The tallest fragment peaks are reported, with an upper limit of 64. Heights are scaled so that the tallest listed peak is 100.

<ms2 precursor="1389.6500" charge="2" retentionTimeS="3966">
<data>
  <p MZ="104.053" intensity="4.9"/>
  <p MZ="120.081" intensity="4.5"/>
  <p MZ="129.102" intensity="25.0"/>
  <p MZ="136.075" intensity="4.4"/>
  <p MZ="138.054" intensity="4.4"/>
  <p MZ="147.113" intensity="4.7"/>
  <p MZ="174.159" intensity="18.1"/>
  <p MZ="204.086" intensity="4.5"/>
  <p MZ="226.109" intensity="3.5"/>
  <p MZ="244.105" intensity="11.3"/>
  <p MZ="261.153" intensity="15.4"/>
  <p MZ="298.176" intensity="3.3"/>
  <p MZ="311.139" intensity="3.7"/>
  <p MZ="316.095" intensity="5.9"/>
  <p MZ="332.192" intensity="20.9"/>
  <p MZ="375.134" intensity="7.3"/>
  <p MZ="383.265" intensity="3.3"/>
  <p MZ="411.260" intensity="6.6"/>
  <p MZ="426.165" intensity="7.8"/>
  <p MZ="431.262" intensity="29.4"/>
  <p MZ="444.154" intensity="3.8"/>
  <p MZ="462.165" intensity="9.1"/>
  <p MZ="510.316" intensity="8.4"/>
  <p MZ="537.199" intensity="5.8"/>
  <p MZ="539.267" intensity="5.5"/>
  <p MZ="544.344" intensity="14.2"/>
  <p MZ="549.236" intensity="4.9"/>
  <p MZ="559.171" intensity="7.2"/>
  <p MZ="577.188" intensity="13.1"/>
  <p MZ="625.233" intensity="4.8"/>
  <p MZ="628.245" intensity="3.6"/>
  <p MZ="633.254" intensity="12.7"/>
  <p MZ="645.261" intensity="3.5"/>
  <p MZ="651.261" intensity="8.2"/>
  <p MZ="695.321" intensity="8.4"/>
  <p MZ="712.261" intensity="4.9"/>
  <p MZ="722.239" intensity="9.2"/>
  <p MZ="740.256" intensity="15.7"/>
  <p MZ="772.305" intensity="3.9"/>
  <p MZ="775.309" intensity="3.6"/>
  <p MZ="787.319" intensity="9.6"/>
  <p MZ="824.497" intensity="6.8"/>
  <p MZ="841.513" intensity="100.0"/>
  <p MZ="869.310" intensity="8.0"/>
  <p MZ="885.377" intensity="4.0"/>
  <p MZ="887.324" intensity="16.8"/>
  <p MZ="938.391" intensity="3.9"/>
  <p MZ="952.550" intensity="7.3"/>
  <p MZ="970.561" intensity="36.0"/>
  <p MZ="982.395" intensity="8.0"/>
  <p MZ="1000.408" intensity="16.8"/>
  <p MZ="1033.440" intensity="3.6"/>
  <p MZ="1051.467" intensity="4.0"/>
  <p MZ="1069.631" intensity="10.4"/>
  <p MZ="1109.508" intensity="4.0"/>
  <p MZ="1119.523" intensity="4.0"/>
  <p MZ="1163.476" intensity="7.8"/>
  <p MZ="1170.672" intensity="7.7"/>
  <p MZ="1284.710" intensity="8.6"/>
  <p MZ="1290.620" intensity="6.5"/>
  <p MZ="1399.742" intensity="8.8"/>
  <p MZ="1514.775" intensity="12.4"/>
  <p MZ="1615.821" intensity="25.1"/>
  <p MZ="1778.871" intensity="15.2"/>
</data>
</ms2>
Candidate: DSMQDYFLYTDDNTVEPSLIVANK (0.99)
Molecular formula: C122H184N28O44S
Share of listed intensity explained: 75%
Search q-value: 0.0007
Order not fixed by the main ion series: D1-Q4, P17-L19
Fragment matches: y1 147.11, y2 261.15, y3 332.19, y4 431.26, y5 544.34, y8 841.51, y9 970.56, y10 1069.63, y11 1170.67, y12 1284.71, y13 1399.74, y14 1514.78, y15 1615.82, y16 1778.87, b4 462.17, b5 577.19, b6 740.26, b7 887.32, b8 1000.41, b9 1163.48, y1-H2O 129.10, y8-NH3 824.50, y9-H2O 952.55, b3-H2O 316.10, b4-H2O 444.15, b6-H2O 722.24, b7-H2O 869.31, b8-H2O 982.40, a6 712.26, PSL internal 298.18, YF internal 311.14, MQD internal 375.13, PSLI internal 411.26, DYF internal 426.17, immonium M 104.05, immonium F 120.08, immonium Y 136.08

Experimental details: Protein digestion was performed with trypsin.